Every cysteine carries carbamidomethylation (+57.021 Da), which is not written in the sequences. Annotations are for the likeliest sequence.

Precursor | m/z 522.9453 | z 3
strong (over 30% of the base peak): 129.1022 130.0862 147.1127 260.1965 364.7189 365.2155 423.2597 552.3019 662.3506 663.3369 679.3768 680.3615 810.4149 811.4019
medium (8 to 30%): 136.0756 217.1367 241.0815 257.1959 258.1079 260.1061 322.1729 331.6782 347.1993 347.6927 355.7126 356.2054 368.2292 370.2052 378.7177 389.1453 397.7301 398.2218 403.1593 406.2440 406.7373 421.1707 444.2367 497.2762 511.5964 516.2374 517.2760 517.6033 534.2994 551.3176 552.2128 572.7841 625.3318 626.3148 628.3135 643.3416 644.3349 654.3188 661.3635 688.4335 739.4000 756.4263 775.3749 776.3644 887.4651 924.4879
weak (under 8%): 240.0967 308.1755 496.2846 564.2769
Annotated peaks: y1 (147.1127); y2 (260.1965); y3 (423.2597); y4 (552.3019); y5 (680.3615); y6 (811.4019); y7 (924.4879); b2 (257.1959); b2²⁺ (129.1022); b5 (643.3416); b5²⁺ (322.1729); b6 (756.4263); b6²⁺ (378.7177); b7 (887.4651); b7²⁺ (444.2367); b9²⁺ (572.7841); b10²⁺ (654.3188); y1-NH3 (130.0862); y5-NH3 (663.3369); b3-NH3 (368.2292); b4-H2O (496.2846); b4-NH3 (497.2762); b5-H2O (625.3318); b5-NH3 (626.3148); b6-NH3 (739.4000); b6-NH3²⁺ (370.2052); b9-NH3²⁺ (564.2769); int(QE-H2O) (240.0967); int(QE) (258.1079); int(MQ) (260.1061); int(QQ[+0.9840]Y) (421.1707); int(MQQ[+0.9840]Y) (552.2128); Imm-Y (136.0756)
Rank 1: KKQEELMQQ[+0.9840]YLK
Assignment confidence: moderate
Other candidates: KKQEELMQ[+0.9840]QYLK [very weak]
Positional isomers that this scan does not fully resolve.
Species: Homo sapiens | Measured neutral mass: 1565.814 Da

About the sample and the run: The sample originates from Homo sapiens. For digestion, trypsin was used. The fragmentation method was HCD.